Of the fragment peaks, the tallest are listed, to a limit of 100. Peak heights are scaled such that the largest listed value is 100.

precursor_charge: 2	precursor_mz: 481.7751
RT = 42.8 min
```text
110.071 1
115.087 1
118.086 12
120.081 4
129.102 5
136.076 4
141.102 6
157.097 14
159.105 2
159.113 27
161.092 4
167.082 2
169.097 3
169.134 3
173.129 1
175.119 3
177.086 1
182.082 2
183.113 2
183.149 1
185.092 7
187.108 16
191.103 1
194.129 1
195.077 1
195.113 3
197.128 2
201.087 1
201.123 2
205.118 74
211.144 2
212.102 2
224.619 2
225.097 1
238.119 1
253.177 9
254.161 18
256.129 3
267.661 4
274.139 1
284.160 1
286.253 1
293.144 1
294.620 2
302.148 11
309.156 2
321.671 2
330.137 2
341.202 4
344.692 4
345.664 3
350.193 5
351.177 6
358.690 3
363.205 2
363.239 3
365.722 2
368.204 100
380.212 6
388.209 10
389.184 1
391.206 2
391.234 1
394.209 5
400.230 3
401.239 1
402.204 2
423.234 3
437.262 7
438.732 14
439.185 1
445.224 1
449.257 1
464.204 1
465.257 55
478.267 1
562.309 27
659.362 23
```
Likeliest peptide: RPNPPPVSV
Probability: 99%
Also possible: none in contention
Formula: C43H71N13O12; Monoisotopic mass: 961.5345 Da; Matched intensity: 64%; Backbone bonds with an ion: 7 of 8; Protein match: DENN domain-containing protein 4C (DENND4C, Q5VZ89); Neutral mass: 961.536 Da; Residues whose order the peaks leave open: R1-P2
Peak labels: 118.086 y1, 169.134 internal-PV-CO, 187.108 y2-H2O, 195.113 internal-PP, 197.128 internal-PV, 205.118 y2, 212.102 internal-PN, 224.619 b4-NH3++, 254.161 b2, 284.160 internal-PVS, 309.156 internal-PNP, 321.671 b6-NH3++, 350.193 b3-H2O, 351.177 b3-NH3, 368.204 b3, 391.234 internal-PPPV, 401.239 y4, 423.234 b8++, 437.262 a4, 465.257 b4, 478.267 internal-PPPVS, 562.309 b5, 659.362 b6

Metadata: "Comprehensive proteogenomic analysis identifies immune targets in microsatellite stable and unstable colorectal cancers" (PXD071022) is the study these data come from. The sample derives from Homo sapiens. These are peptides measured without any protease digest. Spectrometer: Orbitrap Ascend.